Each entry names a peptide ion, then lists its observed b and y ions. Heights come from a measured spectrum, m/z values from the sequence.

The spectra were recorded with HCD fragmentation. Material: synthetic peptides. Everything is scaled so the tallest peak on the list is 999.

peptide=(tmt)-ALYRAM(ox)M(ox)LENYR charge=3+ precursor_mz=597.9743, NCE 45
picco 175.119: 959 "y(1)+"
picco 301.207: 679 "b(1)+"
picco 338.182: 150 "y(2)+"
picco 367.232: 270 "b(4)++"
picco 402.750: 80 "b(5)++"
picco 414.291: 999 "b(2)+"
picco 452.225: 380 "y(3)+"
picco 476.268: 50 "b(6)++"
picco 577.355: 460 "b(3)+"
picco 581.268: 290 "y(4)+"
picco 694.352: 320 "y(5)+"

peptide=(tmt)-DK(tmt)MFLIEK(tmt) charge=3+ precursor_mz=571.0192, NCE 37
picco 345.197: 320 "b(1)+"
picco 351.731: 220 "b(2)++"
picco 376.276: 529 "y(1)+"
picco 417.251: 380 "b(3)++"
picco 490.786: 949 "b(4)++"
picco 505.318: 719 "y(2)+"
picco 547.328: 999 "b(5)++"
picco 603.870: 390 "b(6)++"
picco 618.402: 689 "y(3)+"
picco 668.391: 250 "b(7)++"
picco 683.930: 360 "y(7)++"
picco 731.486: 370 "y(4)+"
picco 833.496: 80 "b(3)+"
picco 878.555: 220 "y(5)+"
picco 980.564: 150 "b(4)+"
picco 1009.595: 130 "y(6)+"
picco 1093.648: 150 "b(5)+"
picco 1206.732: 80 "b(6)+"

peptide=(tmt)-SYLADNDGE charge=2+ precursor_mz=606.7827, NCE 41
picco 148.060: 340 "y(1)+"
picco 205.082: 170 "y(2)+"
picco 317.202: 420 "b(1)+"
picco 480.266: 999 "b(2)+"
picco 593.350: 769 "b(3)+"
picco 664.387: 280 "b(4)+"
picco 779.414: 350 "b(5)+"
picco 893.457: 40 "b(6)+"
picco 1008.484: 30 "b(7)+"

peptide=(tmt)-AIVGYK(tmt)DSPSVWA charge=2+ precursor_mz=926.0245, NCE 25
picco 276.134: 20 "y(2)+"
picco 301.207: 90 "b(1)+"
picco 414.291: 130 "b(2)+"
picco 513.360: 120 "b(3)+"
picco 545.855: 30 "b(6)++"
picco 559.287: 40 "y(5)+"
picco 570.381: 20 "b(4)+"
picco 603.368: 589 "b(7)++"
picco 646.320: 100 "y(6)+"
picco 646.884: 130 "b(8)++"
picco 733.445: 30 "b(5)+"
picco 738.927: 150 "b(10)++"
picco 788.461: 999 "b(11)++"
picco 881.501: 749 "b(12)++"
picco 1090.703: 30 "b(6)+"
picco 1118.604: 20 "y(8)+"
picco 1205.729: 120 "b(7)+"
picco 1281.668: 20 "y(9)+"
picco 1292.761: 70 "b(8)+"
picco 1338.689: 80 "y(10)+"
picco 1437.758: 60 "y(11)+"
picco 1550.842: 20 "y(12)+"

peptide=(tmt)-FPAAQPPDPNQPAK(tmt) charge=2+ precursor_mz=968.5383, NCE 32
picco 376.276: 200 "y(1)+"
picco 377.239: 599 "b(1)+"
picco 447.313: 20 "y(2)+"
picco 474.291: 40 "b(2)+"
picco 544.366: 559 "y(3)+"
picco 545.328: 150 "b(3)+"
picco 548.303: 20 "y(8)++"
picco 596.830: 519 "y(9)++"
picco 616.366: 350 "b(4)+"
picco 672.424: 80 "y(4)+"
picco 744.424: 819 "b(5)+"
picco 780.423: 70 "y(13)++"
picco 786.467: 30 "y(5)+"
picco 841.477: 30 "b(6)+"
picco 883.520: 999 "y(6)+"
picco 998.547: 60 "y(7)+"
picco 1053.557: 310 "b(8)+"
picco 1095.600: 120 "y(8)+"
picco 1192.652: 709 "y(9)+"
picco 1264.652: 20 "b(10)+"
picco 1320.711: 20 "y(10)+"
picco 1391.748: 20 "y(11)+"
picco 1392.711: 50 "b(11)+"
picco 1559.838: 100 "y(13)+"
picco 1560.801: 50 "b(13)+"

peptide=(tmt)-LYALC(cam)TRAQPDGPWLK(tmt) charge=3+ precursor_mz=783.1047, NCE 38
picco 343.254: 649 "b(1)+"
picco 376.276: 999 "y(1)+"
picco 489.360: 350 "y(2)+"
picco 506.318: 240 "b(2)+"
picco 521.300: 40 "y(7)++"
picco 554.313: 80 "b(7)++"
picco 577.355: 300 "b(3)+"
picco 653.861: 100 "b(9)++"
picco 675.439: 120 "y(3)+"
picco 690.439: 290 "b(4)+"
picco 702.387: 40 "b(10)++"
picco 759.900: 769 "b(11)++"
picco 788.411: 60 "b(12)++"
picco 829.513: 639 "y(5)+"
picco 850.469: 100 "b(5)+"
picco 885.980: 50 "y(13)++"
picco 921.498: 60 "y(14)++"
picco 929.977: 60 "b(14)++"
picco 944.540: 40 "y(6)+"
picco 951.517: 50 "b(6)+"
picco 1003.030: 130 "y(15)++"
picco 1041.593: 190 "y(7)+"

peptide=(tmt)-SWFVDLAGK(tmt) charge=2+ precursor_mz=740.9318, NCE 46
picco 317.202: 999 "b(1)+"
picco 376.276: 200 "y(1)+"
picco 433.297: 390 "y(2)+"
picco 503.282: 609 "b(2)+"
picco 504.334: 260 "y(3)+"
picco 617.418: 280 "y(4)+"
picco 650.350: 410 "b(3)+"
picco 732.445: 140 "y(5)+"
picco 749.418: 110 "b(4)+"
picco 831.514: 80 "y(6)+"
picco 864.445: 589 "b(5)+"
picco 977.529: 60 "b(6)+"
picco 978.582: 50 "y(7)+"
picco 1048.567: 20 "b(7)+"